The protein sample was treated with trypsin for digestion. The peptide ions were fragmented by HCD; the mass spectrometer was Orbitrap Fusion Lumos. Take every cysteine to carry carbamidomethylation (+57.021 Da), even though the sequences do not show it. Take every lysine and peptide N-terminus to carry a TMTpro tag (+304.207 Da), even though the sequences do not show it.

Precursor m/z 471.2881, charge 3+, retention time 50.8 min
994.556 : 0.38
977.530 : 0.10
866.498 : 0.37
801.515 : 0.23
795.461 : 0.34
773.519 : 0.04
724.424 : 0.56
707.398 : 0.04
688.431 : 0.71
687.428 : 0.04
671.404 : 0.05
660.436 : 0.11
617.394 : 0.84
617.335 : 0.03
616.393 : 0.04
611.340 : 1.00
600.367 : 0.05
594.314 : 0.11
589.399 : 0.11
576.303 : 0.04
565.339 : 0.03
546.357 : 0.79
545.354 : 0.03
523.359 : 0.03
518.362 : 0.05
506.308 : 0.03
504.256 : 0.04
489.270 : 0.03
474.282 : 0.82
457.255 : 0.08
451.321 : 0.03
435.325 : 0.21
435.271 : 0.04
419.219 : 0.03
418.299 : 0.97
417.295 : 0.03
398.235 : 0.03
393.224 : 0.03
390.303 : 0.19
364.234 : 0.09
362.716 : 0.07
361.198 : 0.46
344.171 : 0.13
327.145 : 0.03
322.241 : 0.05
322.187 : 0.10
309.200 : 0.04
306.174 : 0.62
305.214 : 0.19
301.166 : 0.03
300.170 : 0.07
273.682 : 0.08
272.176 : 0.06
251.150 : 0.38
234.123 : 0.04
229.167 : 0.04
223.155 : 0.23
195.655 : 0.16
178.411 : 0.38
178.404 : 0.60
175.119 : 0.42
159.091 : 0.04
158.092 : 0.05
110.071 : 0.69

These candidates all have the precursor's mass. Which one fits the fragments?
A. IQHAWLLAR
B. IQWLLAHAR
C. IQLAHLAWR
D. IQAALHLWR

The answer is IQAALHLWR, option D.

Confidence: high, 99%
Peak identities: imm(H) = 110.071, y1-17 = 158.092, imm(W) = 159.091, y1 = 175.119, internal-LH-28 = 223.155, internal-LH = 251.150, internal-LW-28 = 272.176, internal-LW = 300.170, intact tag = 305.214, y4^2 = 306.174, internal-ALH = 322.187, y2-17 = 344.171, y2 = 361.198, y5^2 = 362.716, internal-LHL = 364.234, a1 = 390.303, internal-AALH = 393.224, y6^2 = 398.235, b1 = 418.299, internal-ALHL = 435.271, y3-17 = 457.255, y3 = 474.282, y8-17^2 = 489.270, a2 = 518.362, b2 = 546.357, a3 = 589.399, y4-17 = 594.314, b3-17 = 600.367, y4 = 611.340, b3 = 617.394, a4 = 660.436, b4-17 = 671.404, b4 = 688.431, y5-17 = 707.398, y5 = 724.424, a5 = 773.519, y6 = 795.461, b5 = 801.515, y7 = 866.498, y8-17 = 977.530, y8 = 994.556